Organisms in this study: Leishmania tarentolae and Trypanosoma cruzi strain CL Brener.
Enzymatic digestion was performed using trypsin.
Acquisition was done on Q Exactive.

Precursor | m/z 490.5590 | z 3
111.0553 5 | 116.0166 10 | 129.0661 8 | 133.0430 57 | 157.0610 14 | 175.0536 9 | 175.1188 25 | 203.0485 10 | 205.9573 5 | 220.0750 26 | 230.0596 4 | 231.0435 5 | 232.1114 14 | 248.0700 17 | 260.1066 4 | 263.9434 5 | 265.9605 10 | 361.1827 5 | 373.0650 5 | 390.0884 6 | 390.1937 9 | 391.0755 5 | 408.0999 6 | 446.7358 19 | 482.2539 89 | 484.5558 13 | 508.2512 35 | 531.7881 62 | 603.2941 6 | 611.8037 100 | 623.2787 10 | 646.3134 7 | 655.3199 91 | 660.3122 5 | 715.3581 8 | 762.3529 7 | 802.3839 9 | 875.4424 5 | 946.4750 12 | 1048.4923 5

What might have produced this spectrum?
- C[Carbamidomethyl]SC[Carbamidomethyl]VAIRDFGER, almost certain, 99%

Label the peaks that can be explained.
{"y10 2+": 611.8037, "y11 2+": 655.3199, "y8 2+": 482.2539, "y9 2+": 531.7881, "a1": 133.0430, "y4": 508.2512, "a2": 220.0750, "y1": 175.1188, "y7 2+": 446.7358, "b2": 248.0700, "internal C[Carbamidomethyl]V-CO": 232.1114, "prec-H2O 3+": 484.5558, "y8-NH3": 946.4750, "y5": 623.2787, "y6 2+": 390.1937, "y11-H2O 2+": 646.3134, "y6-NH3": 762.3529, "b3-H2O": 390.0884, "y10-NH3 2+": 603.2941, "b3": 408.0999, "y7-NH3": 875.4424, "y3": 361.1827, "b2-H2O": 230.0596, "internal C[Carbamidomethyl]V": 260.1066}

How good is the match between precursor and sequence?
A theoretical m/z of 490.5590 puts the error at 0.0 ppm.

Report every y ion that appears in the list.
y1, y3, y4, y5, y6, y7, y8, y9, y10 and y11.

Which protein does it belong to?
40S ribosomal protein S12 (Tc00.1047053508551.20, Q4CQG0, Trypanosoma cruzi), residues 118 to 129 (other genes whose proteins hold it: 1).